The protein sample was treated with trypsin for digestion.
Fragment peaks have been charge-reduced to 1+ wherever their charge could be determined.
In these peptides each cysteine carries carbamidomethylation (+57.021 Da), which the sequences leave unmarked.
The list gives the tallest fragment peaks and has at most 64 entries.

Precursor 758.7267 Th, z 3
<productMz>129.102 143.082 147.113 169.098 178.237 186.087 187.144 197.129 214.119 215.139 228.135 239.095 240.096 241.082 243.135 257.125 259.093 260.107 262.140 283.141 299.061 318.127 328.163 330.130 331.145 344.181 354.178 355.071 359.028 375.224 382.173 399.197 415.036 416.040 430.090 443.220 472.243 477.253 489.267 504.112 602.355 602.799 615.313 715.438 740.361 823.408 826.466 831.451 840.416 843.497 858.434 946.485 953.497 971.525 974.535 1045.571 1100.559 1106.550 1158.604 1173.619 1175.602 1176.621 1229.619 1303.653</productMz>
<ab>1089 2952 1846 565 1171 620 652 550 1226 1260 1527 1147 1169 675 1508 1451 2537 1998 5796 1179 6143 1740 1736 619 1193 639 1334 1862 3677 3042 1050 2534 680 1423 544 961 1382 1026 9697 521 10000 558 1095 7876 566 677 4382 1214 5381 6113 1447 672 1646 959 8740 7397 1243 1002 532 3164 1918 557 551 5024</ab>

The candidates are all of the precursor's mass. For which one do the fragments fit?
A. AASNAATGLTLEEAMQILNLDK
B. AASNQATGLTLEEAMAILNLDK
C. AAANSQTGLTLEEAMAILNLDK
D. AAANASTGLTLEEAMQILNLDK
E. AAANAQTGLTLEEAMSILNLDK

D = AAANASTGLTLEEAMQILNLDK. Matched fragment ions of the b and y series: 15 for A, 7 for B, 9 for C, 17 for D and 10 for E.

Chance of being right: 99%
Peak identities: y1 at 147.113, y2 at 262.140, y3 at 375.224, y4 at 489.267, y5 at 602.355, y6 at 715.438, y7 at 843.497, y8 at 974.535, y9 at 1045.571, y11 at 1303.653, b2 at 143.082, b3 at 214.119, b4 at 328.163, b5 at 399.197, b10 at 858.434, b11 at 971.525, b12 at 1100.559, y1-H2O at 129.102, y4-NH3 at 472.243, y7-NH3 at 826.466, b5-NH3 at 382.173, b9-NH3 at 740.361, b10-H2O at 840.416, b11-H2O at 953.497, int. AN at 186.087, int. LT-CO at 187.144, int. LT-H2O at 197.129, int. LT at 215.139, int. LN at 228.135, int. EE-H2O at 241.082, int. LE at 243.135, int. AAN at 257.125, int. EE at 259.093, int. MQ at 260.107, int. EEA at 330.130, int. AMQ at 331.145, int. TLE at 344.181